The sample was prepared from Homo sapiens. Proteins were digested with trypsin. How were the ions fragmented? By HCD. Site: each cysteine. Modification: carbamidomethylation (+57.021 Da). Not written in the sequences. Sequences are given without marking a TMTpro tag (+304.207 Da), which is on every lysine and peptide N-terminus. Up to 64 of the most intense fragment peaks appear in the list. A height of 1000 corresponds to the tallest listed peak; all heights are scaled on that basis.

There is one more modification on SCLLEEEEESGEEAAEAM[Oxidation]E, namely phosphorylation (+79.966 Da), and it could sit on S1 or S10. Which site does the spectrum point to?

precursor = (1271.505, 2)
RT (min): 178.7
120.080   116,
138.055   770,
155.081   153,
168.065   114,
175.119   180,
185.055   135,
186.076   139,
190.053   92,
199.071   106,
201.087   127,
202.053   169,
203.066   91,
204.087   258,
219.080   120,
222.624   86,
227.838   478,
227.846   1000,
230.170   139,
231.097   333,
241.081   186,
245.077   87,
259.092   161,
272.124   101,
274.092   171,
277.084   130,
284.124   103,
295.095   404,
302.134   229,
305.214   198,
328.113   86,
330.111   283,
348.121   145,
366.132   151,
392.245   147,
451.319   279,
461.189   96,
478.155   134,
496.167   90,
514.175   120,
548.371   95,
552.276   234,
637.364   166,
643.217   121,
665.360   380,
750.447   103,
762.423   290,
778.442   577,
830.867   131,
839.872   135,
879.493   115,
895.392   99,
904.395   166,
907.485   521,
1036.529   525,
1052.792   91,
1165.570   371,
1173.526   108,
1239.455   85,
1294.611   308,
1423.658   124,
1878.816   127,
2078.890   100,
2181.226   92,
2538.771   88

The modified site is S10, giving SCLLEEEEES[Phospho]GEEAAEAM[Oxidation]E. Fits S10, not S1: b4 at 778.442, b5 at 907.485 and b6 at 1036.529.

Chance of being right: 99%
Peaks accounted for: 231.097: y2-CH4SO, 272.124: int(EAA), 277.084: y2-H2O, 295.095: y2, 302.134: y3-CH4SO, 305.214: cleaved tag, 348.121: y3-H2O, 366.132: y3, 392.245: b1, 552.276: b2, 637.364: a3, 665.360: b3, 750.447: a4, 778.442: b4, 879.493: a5, 907.485: b5, 1036.529: b6, 1165.570: b7, 1294.611: b8, 1423.658: b9, 1878.816: b14-H3PO4, 2078.890: b16-H3PO4